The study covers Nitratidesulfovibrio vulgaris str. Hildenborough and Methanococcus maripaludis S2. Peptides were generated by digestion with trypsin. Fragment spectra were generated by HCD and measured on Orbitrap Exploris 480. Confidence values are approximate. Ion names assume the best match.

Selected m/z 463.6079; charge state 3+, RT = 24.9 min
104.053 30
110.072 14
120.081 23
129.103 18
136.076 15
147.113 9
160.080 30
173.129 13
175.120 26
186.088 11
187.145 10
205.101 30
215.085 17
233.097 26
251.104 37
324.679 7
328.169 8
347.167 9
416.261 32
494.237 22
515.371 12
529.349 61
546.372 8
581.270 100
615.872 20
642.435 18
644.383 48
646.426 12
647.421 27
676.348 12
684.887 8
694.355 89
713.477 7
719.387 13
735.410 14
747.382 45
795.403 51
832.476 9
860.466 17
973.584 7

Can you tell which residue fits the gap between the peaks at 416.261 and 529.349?
A difference of 113.088 is observed; it matches leucine or isoleucine (L/I), residue mass 113.084.

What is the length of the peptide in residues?
12 amino acid residues.

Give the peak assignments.
175.120 -> y1 +R, 416.261 -> y3 +QL, 529.349 -> y4 +I, 642.435 -> y5 +I, 713.477 -> y6 +A, 973.584 -> y8 +PY, 615.872 -> y10 2+ +TR, 644.383 -> y11 2+ +G, 676.348 -> b6, 747.382 -> b7 +A, 860.466 -> b8 +I, 719.387 -> a7, 832.476 -> a8, 136.076 -> imm(Y)

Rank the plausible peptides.
TGTRPYAIIQLR (near certain)
Probable second peptide in the scan: MTISFGDR/2 at m/z 463.73, with 233.097 -> b2, 347.167 -> y3, 494.237 -> y4, 581.270 -> y5, 694.355 -> y6, 795.403 -> y7